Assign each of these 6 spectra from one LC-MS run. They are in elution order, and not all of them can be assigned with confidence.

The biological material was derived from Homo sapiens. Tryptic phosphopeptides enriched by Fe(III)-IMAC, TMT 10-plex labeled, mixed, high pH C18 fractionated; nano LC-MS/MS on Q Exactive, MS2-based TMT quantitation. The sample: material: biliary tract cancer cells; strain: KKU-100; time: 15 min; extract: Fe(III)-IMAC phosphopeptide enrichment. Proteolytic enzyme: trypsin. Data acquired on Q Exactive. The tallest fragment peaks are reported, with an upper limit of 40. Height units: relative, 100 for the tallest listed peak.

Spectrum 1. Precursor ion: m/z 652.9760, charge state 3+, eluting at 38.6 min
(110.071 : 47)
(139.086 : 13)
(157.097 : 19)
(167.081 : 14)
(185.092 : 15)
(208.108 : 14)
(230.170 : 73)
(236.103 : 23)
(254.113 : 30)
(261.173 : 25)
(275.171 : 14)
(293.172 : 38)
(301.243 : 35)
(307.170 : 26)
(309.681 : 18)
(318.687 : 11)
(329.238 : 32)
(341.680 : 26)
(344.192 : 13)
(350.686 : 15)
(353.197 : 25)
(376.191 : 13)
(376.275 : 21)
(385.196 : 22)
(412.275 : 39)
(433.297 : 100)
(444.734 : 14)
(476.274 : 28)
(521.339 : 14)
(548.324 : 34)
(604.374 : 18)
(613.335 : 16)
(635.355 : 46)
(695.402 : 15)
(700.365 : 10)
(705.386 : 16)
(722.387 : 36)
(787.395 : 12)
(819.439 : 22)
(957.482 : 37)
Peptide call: (+229.16)-VM(+15.99)HSSPSS(+79.97)PSSDGK(+229.16) [likely, 70%]; or (+229.16)-VM(+15.99)HSS(+79.97)PSSPSSDGK(+229.16) [unlikely, 20%]; or (+229.16)-VM(+15.99)HSSPS(+79.97)SPSSDGK(+229.16) [unlikely, 10%]
Marked peaks (best match): 110.071 [immonium H], 157.097 [int(SP-CO)], 167.081 [int(SP-H2O)], 185.092 [int(SP)], 230.170 [intact tag], 301.243 [a1], 307.170 [b3^2], 329.238 [b1], 341.680 [b4-H2O^2], 350.686 [b4^2], 376.275 [y1], 385.196 [b5-H2O^2], 412.275 [b2-CH4SO], 433.297 [y2], 444.734 [y7-H3PO4^2], 476.274 [b2], 548.324 [y3], 613.335 [b3], 635.355 [y4], 700.365 [b4], 722.387 [y5], 787.395 [b5], 819.439 [y6]

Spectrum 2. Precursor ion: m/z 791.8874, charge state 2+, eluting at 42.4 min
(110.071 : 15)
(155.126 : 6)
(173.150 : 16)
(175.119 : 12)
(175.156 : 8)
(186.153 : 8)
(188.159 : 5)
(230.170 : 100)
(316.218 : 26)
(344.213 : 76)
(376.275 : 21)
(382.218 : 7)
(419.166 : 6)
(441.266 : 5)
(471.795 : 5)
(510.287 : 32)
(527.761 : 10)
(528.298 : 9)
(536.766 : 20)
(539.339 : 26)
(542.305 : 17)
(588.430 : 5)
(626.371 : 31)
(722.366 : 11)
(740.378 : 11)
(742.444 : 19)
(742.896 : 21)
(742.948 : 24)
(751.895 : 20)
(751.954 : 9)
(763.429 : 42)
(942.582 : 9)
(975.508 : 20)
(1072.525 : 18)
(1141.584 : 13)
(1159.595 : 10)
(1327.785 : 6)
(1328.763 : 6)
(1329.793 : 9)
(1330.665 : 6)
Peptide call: (+229.16)-NPS(+79.97)PDHSYK(+229.16) [confident, 99%]
Marked peaks: 110.071 [immonium H], 230.170 [intact tag], 316.218 [a1], 344.213 [b1], 376.275 [y1], 382.218 [y4^2], 441.266 [b2], 510.287 [b3-H3PO4], 539.339 [y2], 626.371 [y3], 722.366 [b5-H3PO4], 742.896 [p-H3PO4^2], 763.429 [y4], 975.508 [y6], 1141.584 [y8-H3PO4]

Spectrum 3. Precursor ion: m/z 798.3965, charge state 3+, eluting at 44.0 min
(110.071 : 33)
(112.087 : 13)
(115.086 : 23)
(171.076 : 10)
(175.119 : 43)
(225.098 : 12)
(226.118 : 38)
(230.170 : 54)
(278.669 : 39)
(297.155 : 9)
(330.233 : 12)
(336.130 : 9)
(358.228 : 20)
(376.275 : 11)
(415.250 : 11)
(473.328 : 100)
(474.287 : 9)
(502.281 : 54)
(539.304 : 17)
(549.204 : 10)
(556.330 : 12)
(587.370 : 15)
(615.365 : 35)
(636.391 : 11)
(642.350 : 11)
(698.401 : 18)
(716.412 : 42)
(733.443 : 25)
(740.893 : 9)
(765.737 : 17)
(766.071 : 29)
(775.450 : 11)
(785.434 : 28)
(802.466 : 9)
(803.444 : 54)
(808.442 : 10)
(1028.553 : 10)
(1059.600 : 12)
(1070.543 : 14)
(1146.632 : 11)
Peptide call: (+229.16)-QGSITSPQANEQSVT(+79.97)PQRR [likely, 70%]; or (+229.16)-QGSITSPQANEQS(+79.97)VTPQRR [unlikely, 30%]
Marked peaks (best match): 112.087 [immonium R-NH3], 175.119 [y1], 226.118 [int(PQ)], 230.170 [intact tag], 278.669 [y4^2], 297.155 [int(PQA)], 330.233 [a1], 358.228 [b1], 415.250 [b2], 474.287 [a3], 502.281 [b3], 539.304 [y4-NH3], 556.330 [y4], 587.370 [a4], 615.365 [b4], 698.401 [b5-H2O], 716.412 [b5], 765.737 [p-H3PO4^3], 766.071 [p-H3PO4^3+i], 775.450 [a6], 785.434 [b6-H2O], 803.444 [b6], 1028.553 [b8]

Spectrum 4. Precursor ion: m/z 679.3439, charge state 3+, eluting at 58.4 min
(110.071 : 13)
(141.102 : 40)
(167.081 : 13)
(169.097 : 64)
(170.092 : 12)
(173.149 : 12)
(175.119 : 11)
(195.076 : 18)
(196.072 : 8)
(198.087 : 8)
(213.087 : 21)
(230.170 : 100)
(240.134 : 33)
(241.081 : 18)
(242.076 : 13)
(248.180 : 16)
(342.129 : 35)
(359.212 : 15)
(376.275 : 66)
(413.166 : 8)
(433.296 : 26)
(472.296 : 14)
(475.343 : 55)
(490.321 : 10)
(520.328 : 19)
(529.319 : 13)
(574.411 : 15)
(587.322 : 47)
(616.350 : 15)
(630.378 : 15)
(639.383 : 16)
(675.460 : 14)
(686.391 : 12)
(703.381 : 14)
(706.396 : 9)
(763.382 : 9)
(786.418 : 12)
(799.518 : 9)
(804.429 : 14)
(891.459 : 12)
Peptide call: (+229.16)-EIGSSTSSS(+79.97)SETVVK(+229.16) [unlikely, 35%]; or (+229.16)-EIGSSTSSSS(+79.97)ETVVK(+229.16) [unlikely, 35%]; or (+229.16)-EIGSSTSS(+79.97)SSETVVK(+229.16) [unlikely, 25%]
Marked peaks (best match): 230.170 [intact tag], 359.212 [b1], 376.275 [y1], 472.296 [b2], 475.343 [y2], 529.319 [b3], 574.411 [y3], 616.350 [b4], 675.460 [y4], 703.381 [b5], 786.418 [b6-H2O], 804.429 [b6], 891.459 [b7]

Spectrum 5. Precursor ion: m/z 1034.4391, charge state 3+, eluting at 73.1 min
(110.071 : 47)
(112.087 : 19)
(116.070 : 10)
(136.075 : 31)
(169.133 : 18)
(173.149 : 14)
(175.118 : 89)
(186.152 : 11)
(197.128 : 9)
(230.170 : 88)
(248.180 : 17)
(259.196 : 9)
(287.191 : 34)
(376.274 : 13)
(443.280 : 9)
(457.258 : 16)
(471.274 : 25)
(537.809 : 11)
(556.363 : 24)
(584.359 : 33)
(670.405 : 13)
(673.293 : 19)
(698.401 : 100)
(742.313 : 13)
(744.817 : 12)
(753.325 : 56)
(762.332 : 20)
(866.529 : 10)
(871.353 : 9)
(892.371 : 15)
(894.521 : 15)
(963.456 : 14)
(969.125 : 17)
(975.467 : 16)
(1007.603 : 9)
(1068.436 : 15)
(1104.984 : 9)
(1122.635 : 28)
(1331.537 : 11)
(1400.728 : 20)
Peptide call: (+229.16)-GPSLNPVLDY(+79.97)DHGSRSQES(+79.97)GYYDR [unlikely, 30%]; or (+229.16)-GPSLNPVLDYDHGSRS(+79.97)QES(+79.97)GYYDR [unlikely, 30%]; or (+229.16)-GPSLNPVLDYDHGS(+79.97)RSQES(+79.97)GYYDR [unlikely, 25%]
Marked peaks (best match): 110.071 [immonium H], 112.087 [immonium R-NH3], 136.075 [immonium Y], 169.133 [int(PV-CO)], 175.118 [y1], 197.128 [int(PV)], 230.170 [intact tag], 259.196 [a1], 287.191 [b1], 443.280 [a3], 471.274 [b3], 556.363 [a4], 584.359 [b4], 670.405 [a5], 673.293 [y5], 698.401 [b5], 742.313 [y6-H3PO4], 762.332 [y13-H3PO4^2], 866.529 [a7], 871.353 [y7-H3PO4], 894.521 [b7], 1007.603 [b8], 1122.635 [b9]

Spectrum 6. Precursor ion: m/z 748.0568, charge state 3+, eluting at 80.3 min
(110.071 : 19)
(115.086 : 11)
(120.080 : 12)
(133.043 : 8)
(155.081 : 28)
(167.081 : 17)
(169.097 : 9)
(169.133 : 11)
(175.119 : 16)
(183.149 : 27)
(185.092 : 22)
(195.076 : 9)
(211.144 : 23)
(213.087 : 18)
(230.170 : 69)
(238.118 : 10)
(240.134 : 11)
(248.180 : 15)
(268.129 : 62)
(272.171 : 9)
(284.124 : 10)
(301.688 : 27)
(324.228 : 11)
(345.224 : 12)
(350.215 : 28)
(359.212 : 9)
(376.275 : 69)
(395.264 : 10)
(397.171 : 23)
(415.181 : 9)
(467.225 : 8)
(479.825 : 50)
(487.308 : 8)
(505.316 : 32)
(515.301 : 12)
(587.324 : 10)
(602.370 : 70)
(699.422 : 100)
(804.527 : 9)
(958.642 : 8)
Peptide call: (+42.01)-AATEPILAATGS(+79.97)PAAVPPEK(+229.16) [likely, 80%]; or (+42.01)-AATEPILAAT(+79.97)GSPAAVPPEK(+229.16) [unlikely, 10%]
Marked peaks (best match): 167.081 [b2-H2O], 169.097 [int(PA)], 183.149 [int(PI-CO)], 185.092 [b2], 211.144 [int(PI)], 230.170 [intact tag], 240.134 [int(PAA)], 268.129 [b3-H2O], 301.688 [y3^2], 324.228 [int(PIL)], 350.215 [y4^2], 376.275 [y1], 395.264 [int(PILA)], 397.171 [b4-H2O], 415.181 [b4], 487.308 [y2-H2O], 505.316 [y2], 602.370 [y3], 699.422 [y4]